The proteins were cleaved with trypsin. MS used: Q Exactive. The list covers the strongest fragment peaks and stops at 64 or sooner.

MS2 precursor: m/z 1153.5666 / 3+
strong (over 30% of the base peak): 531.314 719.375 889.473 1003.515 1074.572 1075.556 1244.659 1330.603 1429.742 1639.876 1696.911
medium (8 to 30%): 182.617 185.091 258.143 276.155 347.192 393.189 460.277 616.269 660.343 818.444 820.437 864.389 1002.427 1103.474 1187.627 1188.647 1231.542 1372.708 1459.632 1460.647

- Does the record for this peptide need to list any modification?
  None.

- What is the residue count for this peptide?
  Residues: 35.

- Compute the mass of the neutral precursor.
  It comes to 3457.678 Da, via (m/z − 1.00728) × 3.

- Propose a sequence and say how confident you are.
  TPGHPEYGYTAGVETTTGPLGQGIANAVGMALAEK
Est. probability: 0.99

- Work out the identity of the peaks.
  276.155 = y2, 347.192 = y3, 460.277 = y4, 531.314 = y5, 719.375 = y7, 818.444 = y8, 889.473 = y9, 1003.515 = y10, 1074.572 = y11, 1187.627 = y12, 1244.659 = y13, 1372.708 = y14, 1429.742 = y15, 1639.876 = y17, 820.437 = y17(2+), 1696.911 = y18, 393.189 = b4, 1002.427 = b9, 1103.474 = b10, 1231.542 = b12, 616.269 = b12(2+), 1330.603 = b13, 1459.632 = b14, 258.143 = y2-18, 1460.647 = b14 M+1

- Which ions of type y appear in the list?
  y2, y3, y4, y5, y7, y8, y9, y10, y11, y12, y13, y14, y15, y17 and y18.

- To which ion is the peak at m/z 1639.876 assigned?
  The peak at m/z 1639.876 is the ion y17, which here means the last 17 residues (PLGQGIANAVGMALAEK), charge 1+.